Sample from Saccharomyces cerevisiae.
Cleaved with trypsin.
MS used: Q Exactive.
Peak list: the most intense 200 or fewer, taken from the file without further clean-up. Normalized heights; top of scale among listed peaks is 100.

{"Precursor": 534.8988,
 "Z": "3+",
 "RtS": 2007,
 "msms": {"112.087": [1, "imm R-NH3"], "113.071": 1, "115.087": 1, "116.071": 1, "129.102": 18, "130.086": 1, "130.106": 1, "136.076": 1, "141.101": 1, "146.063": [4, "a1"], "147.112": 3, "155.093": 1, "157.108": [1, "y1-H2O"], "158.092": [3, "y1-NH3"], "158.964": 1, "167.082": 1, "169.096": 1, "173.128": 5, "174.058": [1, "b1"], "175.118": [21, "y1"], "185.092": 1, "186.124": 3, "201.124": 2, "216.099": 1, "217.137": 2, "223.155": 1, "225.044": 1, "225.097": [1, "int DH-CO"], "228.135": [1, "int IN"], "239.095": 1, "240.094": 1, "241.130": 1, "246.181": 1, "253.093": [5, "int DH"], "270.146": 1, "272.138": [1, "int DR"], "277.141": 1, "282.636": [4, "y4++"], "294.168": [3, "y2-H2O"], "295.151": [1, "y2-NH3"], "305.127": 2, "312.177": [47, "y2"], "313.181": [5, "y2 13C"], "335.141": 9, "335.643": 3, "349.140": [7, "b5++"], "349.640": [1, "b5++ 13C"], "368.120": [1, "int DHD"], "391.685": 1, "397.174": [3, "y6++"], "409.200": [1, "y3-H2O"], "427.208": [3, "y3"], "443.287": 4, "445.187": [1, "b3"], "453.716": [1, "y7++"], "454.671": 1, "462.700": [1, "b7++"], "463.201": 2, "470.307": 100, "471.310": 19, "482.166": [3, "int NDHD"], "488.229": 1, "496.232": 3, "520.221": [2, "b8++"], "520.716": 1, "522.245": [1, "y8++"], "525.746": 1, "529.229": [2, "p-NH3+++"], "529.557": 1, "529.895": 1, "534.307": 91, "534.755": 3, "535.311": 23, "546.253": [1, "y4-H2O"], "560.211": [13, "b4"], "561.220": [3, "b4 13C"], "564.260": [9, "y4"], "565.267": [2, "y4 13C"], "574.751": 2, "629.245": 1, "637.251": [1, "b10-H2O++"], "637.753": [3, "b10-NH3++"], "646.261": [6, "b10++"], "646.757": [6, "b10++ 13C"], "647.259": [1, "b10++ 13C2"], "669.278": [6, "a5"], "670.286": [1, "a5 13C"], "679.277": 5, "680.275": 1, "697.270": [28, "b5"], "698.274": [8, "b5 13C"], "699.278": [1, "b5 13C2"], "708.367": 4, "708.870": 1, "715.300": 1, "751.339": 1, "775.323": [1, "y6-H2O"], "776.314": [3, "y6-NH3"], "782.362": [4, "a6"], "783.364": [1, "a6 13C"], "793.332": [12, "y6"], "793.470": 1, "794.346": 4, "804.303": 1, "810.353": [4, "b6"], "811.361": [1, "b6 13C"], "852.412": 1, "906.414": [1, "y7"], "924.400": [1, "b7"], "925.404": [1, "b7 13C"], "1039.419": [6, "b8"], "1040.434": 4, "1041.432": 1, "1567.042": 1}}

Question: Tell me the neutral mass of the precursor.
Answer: The neutral mass is 1601.675 Da, from (m/z − 1.00728) × 3.

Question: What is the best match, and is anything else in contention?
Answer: [Acetyl]-MDRDHINDHDHR
Match confidence: almost certain
Not ruled out: none found

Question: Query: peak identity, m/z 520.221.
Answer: m/z 520.221 is due to b8++, that is, the first 8 residues (MDRDHIND), charge 2+.

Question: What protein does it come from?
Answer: Protein SNA3 (SNA3, P14359), residues 1 to 12.

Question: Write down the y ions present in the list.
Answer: y1, y2, y3, y4, y6, y7 and y8.